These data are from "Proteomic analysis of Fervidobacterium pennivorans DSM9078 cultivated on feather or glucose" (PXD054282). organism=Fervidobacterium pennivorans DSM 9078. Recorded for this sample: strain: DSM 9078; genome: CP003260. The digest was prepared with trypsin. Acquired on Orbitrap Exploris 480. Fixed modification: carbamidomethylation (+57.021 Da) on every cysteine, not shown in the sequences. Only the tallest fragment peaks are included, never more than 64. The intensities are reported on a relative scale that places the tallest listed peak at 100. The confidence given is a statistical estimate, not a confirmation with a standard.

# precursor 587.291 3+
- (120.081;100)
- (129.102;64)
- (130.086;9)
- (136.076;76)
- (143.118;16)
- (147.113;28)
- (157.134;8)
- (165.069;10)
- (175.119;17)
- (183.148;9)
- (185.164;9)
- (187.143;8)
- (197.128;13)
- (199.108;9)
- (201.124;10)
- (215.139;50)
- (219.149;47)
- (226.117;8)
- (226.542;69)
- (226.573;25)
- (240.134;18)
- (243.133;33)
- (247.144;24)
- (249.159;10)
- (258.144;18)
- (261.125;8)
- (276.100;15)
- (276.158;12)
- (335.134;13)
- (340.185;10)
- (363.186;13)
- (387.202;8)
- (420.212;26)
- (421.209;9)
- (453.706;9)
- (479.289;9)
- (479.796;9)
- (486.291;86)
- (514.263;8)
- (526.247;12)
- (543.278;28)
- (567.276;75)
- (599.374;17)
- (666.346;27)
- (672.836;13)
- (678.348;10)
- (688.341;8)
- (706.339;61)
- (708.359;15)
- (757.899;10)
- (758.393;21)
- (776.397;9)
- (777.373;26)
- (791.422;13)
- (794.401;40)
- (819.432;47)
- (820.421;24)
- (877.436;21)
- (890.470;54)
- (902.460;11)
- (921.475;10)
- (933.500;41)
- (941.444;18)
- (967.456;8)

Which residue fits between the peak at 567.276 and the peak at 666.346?
Measured gap 99.070 versus residue mass 99.068: a match to valine (V).

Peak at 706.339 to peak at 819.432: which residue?
Taking the difference yields 113.093, in agreement with leucine or isoleucine (L/I), residue mass 113.084.

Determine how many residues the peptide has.
Length: 15 residues.

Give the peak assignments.
147.113: y1+ +K | 276.158: y2+ +E | 363.186: y3+ +S | 420.212: y4+ +G | 567.276: y5+ +F | 666.346: y6+ +V | 794.401: y7+ +Q | 941.444: y8+ +M[Oxidation] | 258.144: b2+ +KE | 543.278: b5+ +AVD | 706.339: b6+ +Y | 819.432: b7+ +L | 129.102: y1-H2O+ | 130.086: y1-NH3+ | 776.397: y7-H2O+ | 777.373: y7-NH3+ | 877.436: y8-CH4SO+ | 240.134: b2-H2O+ | 526.247: b5-NH3+ | 688.341: b6-H2O+ | 902.460: b8-CH4SO+ | 678.348: a6+ | 219.149: int VF-CO | 247.144: int VF | 261.125: int LM[Oxidation] | 276.100: int M[Oxidation]Q | 120.081: imm(F) | 136.076: imm(Y)

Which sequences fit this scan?
KEAVDYLM[Oxidation]QVFGSEK
Match probability: 0.99
Alternative assignments: none found

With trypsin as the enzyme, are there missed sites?
Yes; the enzyme missed 1, after K1.